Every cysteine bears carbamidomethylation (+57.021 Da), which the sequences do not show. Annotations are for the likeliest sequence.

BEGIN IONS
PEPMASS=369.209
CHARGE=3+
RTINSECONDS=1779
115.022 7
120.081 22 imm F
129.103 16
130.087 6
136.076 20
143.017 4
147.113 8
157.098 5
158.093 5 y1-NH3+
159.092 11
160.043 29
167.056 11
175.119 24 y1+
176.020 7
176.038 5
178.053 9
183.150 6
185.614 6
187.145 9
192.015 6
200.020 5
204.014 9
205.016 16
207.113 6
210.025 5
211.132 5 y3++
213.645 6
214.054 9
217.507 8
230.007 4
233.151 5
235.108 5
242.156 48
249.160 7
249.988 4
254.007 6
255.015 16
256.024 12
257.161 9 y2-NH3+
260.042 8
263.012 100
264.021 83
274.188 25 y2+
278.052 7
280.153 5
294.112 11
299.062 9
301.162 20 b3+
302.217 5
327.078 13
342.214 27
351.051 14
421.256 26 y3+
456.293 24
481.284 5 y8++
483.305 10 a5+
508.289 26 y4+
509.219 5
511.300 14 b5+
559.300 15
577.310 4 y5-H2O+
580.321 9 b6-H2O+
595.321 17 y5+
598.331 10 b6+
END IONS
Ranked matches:
#1 GSRPLSSFVR | 0.99
PTMs: none; Chemical formula: C48H80N16O14; Intensity explained: 26%; Cleavages seen: 7 of 9; Precursor neutral mass: 1104.605 Da; Stretches of unproven order: G1-S2, P4-L5

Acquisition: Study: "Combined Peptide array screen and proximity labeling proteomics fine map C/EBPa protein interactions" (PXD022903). Sample: Homo sapiens. The study maps protein interactions of the transcription factor C/EBPα in myeloid cells, combining peptide array pulldowns (PRISMA) with BioID proximity labeling. In BioID, NB4 cells expressing doxycycline-inducible C/EBPα fused to the BirA* biotin ligase (isoforms p42, p30, and an arginine-to-leucine mutant of p30) are compared with cells expressing the ligase only or with non-induced cells. Experimental condition: strain: NB4; material: cells; extract: neutravidin pulldown of biotinylated proteins; method: BioID, label-free DDA, Q Exactive HF-X. Digestion was done with trypsin. The fragments were produced by HCD.